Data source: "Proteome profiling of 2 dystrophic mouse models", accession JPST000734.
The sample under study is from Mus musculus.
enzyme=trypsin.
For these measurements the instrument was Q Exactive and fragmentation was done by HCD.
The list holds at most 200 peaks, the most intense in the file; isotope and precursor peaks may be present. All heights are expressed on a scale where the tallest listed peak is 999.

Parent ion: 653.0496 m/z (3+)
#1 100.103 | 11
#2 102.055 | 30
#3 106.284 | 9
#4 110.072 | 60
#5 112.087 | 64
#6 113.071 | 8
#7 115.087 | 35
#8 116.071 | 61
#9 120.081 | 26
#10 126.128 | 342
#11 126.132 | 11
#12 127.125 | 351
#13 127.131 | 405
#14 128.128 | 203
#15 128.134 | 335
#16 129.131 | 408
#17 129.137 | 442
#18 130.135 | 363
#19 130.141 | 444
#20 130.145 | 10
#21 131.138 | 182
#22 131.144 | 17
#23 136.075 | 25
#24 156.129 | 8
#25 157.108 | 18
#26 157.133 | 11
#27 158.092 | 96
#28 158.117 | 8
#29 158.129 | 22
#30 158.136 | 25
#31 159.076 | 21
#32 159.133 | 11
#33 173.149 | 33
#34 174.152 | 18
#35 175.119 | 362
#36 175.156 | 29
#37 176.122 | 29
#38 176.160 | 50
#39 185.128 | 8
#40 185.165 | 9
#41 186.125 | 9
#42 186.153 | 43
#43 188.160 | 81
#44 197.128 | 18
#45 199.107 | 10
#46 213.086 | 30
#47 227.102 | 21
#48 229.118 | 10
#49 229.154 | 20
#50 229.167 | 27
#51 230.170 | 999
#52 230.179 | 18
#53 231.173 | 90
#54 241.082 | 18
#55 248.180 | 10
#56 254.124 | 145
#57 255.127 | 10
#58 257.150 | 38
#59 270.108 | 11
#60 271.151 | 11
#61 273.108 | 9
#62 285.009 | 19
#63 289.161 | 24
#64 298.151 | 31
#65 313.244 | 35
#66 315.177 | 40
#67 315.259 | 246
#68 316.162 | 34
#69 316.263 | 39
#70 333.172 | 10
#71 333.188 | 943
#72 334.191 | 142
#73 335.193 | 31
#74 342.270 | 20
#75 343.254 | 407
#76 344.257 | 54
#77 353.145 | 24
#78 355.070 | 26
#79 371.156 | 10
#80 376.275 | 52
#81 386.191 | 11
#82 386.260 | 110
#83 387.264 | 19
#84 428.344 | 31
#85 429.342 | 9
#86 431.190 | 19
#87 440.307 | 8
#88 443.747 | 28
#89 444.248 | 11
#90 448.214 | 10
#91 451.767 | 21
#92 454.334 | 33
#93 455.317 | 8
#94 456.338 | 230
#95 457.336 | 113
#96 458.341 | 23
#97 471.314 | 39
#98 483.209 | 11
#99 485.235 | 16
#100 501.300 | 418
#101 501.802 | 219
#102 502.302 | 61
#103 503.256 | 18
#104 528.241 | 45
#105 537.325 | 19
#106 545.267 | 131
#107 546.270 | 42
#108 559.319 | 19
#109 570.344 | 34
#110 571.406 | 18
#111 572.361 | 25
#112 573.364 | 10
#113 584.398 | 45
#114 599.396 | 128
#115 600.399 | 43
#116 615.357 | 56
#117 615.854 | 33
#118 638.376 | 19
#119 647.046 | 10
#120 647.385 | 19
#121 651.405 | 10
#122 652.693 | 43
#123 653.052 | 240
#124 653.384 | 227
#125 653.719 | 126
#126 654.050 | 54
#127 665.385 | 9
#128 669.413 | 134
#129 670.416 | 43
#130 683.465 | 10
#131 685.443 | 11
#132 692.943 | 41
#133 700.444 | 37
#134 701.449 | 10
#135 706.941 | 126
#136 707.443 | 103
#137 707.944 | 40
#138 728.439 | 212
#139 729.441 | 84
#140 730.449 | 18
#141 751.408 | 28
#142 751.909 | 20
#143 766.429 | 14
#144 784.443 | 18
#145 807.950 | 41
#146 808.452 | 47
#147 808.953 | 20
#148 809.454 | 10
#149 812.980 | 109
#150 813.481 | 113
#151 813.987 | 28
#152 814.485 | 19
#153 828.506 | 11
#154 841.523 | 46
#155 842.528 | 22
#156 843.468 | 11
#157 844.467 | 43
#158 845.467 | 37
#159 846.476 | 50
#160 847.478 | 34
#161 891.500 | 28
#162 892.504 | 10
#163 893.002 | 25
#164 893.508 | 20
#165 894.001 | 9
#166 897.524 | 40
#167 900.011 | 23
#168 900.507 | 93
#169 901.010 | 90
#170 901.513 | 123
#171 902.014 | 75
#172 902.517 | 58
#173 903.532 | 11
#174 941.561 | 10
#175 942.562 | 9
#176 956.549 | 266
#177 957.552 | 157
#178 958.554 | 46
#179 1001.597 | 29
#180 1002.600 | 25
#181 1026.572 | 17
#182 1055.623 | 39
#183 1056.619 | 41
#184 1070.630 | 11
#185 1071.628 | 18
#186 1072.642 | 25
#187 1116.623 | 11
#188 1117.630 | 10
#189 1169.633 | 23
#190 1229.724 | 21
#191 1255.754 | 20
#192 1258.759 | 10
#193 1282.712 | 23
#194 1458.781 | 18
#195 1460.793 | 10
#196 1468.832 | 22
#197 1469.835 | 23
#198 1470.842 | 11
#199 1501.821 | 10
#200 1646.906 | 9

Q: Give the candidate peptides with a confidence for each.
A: [TMT6plex]-IIE[Methyl]ELDVK[TMT6plex]PDGTR - very likely

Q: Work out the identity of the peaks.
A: {"102.055": "imm E", "112.087": "imm R-17", "126.128": "tag reporter", "126.132": "tag reporter", "127.125": "tag reporter", "127.131": "tag reporter", "128.128": "tag reporter", "128.134": "tag reporter", "129.131": "tag reporter", "129.137": "tag reporter", "130.135": "tag reporter", "130.141": "tag reporter", "130.145": "tag reporter", "131.138": "tag reporter", "131.144": "tag reporter", "157.108": "y1-18", "158.092": "y1-17", "159.076": "internal-GT", "175.119": "y1", "176.122": "y1 M+1", "213.086": "internal-PD", "229.118": "internal-LD", "229.154": "internal-IE[Methyl]-28", "230.170": "cleaved tag", "231.173": "cleaved tag M+1", "257.150": "internal-IE[Methyl]", "270.108": "internal-PDG", "273.108": "internal-E[Methyl]E", "315.177": "y3-18", "315.259": "a1", "316.162": "y3-17", "316.263": "a1 M+1", "333.188": "y3", "334.191": "y3 M+1", "335.193": "y3 M+2", "343.254": "b1", "344.257": "b1 M+1", "371.156": "internal-PDGT", "386.191": "internal-IE[Methyl]E", "428.344": "a2", "429.342": "internal-VK[TMT6plex]-28", "431.190": "y4-17", "448.214": "y4", "451.767": "y6(2+)", "455.317": "internal-K[TMT6plex]P", "456.338": "b2", "457.336": "internal-VK[TMT6plex]", "458.341": "internal-VK[TMT6plex] M+1", "501.300": "y7(2+)", "501.802": "y7(2+) M+1", "502.302": "y7(2+) M+2", "528.241": "y5-17", "545.267": "y5", "546.270": "y5 M+1", "570.344": "internal-K[TMT6plex]PD", "571.406": "a3", "572.361": "internal-DVK[TMT6plex]", "573.364": "internal-DVK[TMT6plex] M+1", "599.396": "b3", "600.399": "b3 M+1", "615.357": "y9(2+)", "615.854": "y9(2+) M+1", "647.046": "prec-18(3+)", "647.385": "prec-18(3+) M+1", "653.052": "prec(3+)", "653.384": "prec(3+) M+1", "653.719": "prec(3+) M+2", "654.050": "prec(3+) M+3", "669.413": "internal-DVK[TMT6plex]P", "670.416": "internal-DVK[TMT6plex]P M+1", "685.443": "internal-LDVK[TMT6plex]", "700.444": "a4", "701.449": "a4 M+1", "706.941": "b8(2+)", "707.443": "b8(2+) M+1", "707.944": "b8(2+) M+2", "728.439": "b4", "729.441": "b4 M+1", "730.449": "b4 M+2", "751.408": "y11(2+)", "751.909": "y11(2+) M+1", "807.950": "y12(2+)", "808.452": "y12(2+) M+1", "808.953": "y12(2+) M+2", "809.454": "y12(2+) M+3", "812.980": "b10(2+)", "813.481": "b10(2+) M+1", "813.987": "b10(2+) M+2", "814.485": "b10(2+) M+3", "841.523": "b5", "842.528": "b5 M+1", "956.549": "b6", "957.552": "b6 M+1", "958.554": "b6 M+2", "1001.597": "y7", "1002.600": "y7 M+1", "1055.623": "b7", "1056.619": "b7 M+1", "1116.623": "y8", "1117.630": "y8 M+1"}

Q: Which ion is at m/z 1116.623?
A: Identity of m/z 1116.623: y8 - the last 8 residues (DVKPDGTR), charge 1+.